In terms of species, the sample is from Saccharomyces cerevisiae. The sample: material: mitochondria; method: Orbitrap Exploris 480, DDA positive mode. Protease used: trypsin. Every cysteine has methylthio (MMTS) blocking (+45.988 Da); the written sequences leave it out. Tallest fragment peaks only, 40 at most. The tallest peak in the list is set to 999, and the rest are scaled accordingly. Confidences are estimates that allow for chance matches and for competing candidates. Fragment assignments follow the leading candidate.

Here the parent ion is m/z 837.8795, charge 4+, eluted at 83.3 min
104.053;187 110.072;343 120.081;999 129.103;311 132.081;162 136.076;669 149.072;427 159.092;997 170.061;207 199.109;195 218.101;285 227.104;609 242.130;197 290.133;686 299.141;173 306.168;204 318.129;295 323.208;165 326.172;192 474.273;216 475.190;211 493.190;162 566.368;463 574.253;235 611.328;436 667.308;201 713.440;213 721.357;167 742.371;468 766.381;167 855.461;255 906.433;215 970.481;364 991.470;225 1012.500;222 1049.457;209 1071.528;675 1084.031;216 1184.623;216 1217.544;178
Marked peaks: 474.273 is y4, 611.328 is y5, 306.168 is y5^2, 742.371 is y6, 855.461 is y7, 970.481 is y8, 1071.528 is y9, 1184.623 is y10, 318.129 is b2, 290.133 is a2, 104.053 is imm. M, 110.072 is imm. H, 120.081 is imm. F, 136.076 is imm. Y, 159.092 is imm. W
Top hit: WMYYELSHYHYNSFDQLTDIMHEIGR, good
Mods: none; Calculated monoisotopic mass: 3347.4805 Da; Precursor error: +2.5 ppm; Explained intensity: 54%; Source protein: Long-chain-fatty-acid--CoA ligase 1 (FAA1, P30624); Position in protein: 89-114; Measured neutral mass: 3347.489 Da